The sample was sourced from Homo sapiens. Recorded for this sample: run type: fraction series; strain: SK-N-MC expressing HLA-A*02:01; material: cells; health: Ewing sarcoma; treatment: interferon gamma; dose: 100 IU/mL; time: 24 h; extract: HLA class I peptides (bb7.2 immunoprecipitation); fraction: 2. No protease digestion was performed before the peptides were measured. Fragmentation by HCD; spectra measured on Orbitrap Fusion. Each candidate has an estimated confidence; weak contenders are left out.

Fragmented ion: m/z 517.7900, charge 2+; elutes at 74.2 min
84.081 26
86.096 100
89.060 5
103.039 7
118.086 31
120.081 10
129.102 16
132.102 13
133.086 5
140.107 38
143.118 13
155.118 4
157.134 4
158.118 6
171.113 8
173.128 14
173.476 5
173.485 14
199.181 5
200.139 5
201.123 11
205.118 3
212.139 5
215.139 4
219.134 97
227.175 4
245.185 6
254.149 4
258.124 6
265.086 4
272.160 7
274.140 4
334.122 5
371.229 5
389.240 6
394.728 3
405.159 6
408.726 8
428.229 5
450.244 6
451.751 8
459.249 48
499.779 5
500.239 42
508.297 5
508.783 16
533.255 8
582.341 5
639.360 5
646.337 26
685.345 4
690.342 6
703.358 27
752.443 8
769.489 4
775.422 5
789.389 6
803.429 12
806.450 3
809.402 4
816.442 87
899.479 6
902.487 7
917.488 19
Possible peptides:
* KM[Oxidation]WAIGITV (confidence 99%)
Mods: oxidation on M2 | Chemical formula: C48H79N11O12S | Precursor mass error: +2.3 ppm | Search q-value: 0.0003
Fragment assignments:
- 86.096: immonium L/I
- 219.134: y_2
- 816.442: b_7
- 459.249: b_8(2+)
- 118.086: y_1
- 703.358: b_6
- 646.337: b_5
- 84.081: immonium K-NH3
- 917.488: b_8
- 508.783: prec-H2O(2+)
- 143.118: IG-CO internal
- 201.123: y_2-H2O
- 171.113: IG internal
- 533.255: b_4
- 408.726: b_7(2+)
- 752.443: b_7-CH4SO
- 272.160: GIT internal
- 899.479: b_8-H2O
- 389.240: y_4
- 405.159: M[Oxidation]WA internal
- 450.244: b_8-H2O(2+)
- 258.124: b_2-H2O
- 371.229: y_4-H2O
- 212.139: b_2-CH4SO
- 428.229: WAIG internal
- 334.122: M[Oxidation]W internal
- 582.341: b_5-CH4SO
- 639.360: b_6-CH4SO
- 685.345: b_6-H2O
- 215.139: IT internal
- 254.149: GIT-H2O internal